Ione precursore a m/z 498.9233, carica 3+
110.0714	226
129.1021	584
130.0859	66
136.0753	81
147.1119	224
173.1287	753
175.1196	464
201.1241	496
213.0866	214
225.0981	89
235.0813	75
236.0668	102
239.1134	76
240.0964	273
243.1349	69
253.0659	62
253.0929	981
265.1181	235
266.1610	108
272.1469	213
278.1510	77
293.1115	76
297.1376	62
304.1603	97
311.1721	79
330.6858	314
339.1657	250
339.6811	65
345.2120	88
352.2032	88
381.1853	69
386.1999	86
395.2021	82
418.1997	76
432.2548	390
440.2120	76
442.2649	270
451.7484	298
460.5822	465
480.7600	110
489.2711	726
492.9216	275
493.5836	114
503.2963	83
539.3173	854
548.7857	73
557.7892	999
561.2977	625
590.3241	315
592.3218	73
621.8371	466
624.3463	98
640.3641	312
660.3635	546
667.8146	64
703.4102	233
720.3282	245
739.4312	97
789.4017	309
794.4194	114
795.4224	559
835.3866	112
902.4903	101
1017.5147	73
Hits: {"DHKPDLEVEKER": "99%"}
Modifications: none | Chemical formula: C63H103N19O23 | Theoretical neutral mass: 1493.7474 Da | Error: +0.4 ppm | Intensity explained: 50% | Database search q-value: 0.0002 | Order taken from the database: none
Fragment annotation: 175.1196: y1, 304.1603: y2, 432.2548: y3, 561.2977: y4, 660.3635: y5, 330.6858: y5 2+, 789.4017: y6, 395.2021: y6 2+, 902.4903: y7, 451.7484: y7 2+, 1017.5147: y8, 557.7892: y9 2+, 621.8371: y10 2+, 460.5822: y11 3+, 253.0929: b2, 381.1853: b3, 297.1376: b5 2+, 835.3866: b7, 418.1997: b7 2+, 272.1469: y4-H2O 2+, 386.1999: y6-H2O 2+, 548.7857: y9-H2O 2+, 235.0813: b2-H2O, 225.0981: a2, 492.9216: precursor-H2O 3+, 213.0866: internal PD, 243.1349: internal LE, 266.1610: internal HK, 110.0714: Imm-H

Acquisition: Protease for the digest: trypsin. Instrument | Q Exactive HF.